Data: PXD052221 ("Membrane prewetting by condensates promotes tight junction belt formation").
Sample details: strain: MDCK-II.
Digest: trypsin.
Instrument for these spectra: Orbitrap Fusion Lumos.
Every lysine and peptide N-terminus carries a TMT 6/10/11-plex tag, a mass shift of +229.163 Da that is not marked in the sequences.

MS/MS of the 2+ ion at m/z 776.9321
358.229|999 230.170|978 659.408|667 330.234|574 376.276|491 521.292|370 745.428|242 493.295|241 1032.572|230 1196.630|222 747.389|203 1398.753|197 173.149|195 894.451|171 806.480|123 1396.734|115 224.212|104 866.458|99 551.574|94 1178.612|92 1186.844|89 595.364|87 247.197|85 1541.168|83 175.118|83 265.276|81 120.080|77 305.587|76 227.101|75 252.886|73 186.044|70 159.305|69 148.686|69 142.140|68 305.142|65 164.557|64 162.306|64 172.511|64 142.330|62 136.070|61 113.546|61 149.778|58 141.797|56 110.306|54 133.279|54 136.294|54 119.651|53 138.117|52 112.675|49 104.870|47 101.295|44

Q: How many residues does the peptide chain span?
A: It contains 8 residues.

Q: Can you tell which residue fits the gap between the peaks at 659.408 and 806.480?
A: Here the gap is 147.072, a match for phenylalanine (F) with its residue mass of 147.068.

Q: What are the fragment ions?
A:
mz,ion
376.276,y1 +K
659.408,y3 +PW
806.480,y4 +F
1032.572,y6 +PE
358.229,b1 +Q
521.292,b2 +Y
747.389,b4 +PE
894.451,b5 +F
1178.612,y7-17
330.234,a1
493.295,a2
866.458,a5
227.101,PE internal
120.080,immonium F
230.170,whole tag

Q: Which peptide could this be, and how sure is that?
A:
1) QYPEFPWK | 0.98

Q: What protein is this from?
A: Tubulin--tyrosine ligase-like protein 12 SET-like domain-containing protein (A0A8C0YXI2), residues 735 to 742; it is shared, with other genes numbering 3.

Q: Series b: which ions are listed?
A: b1, b2, b4 and b5.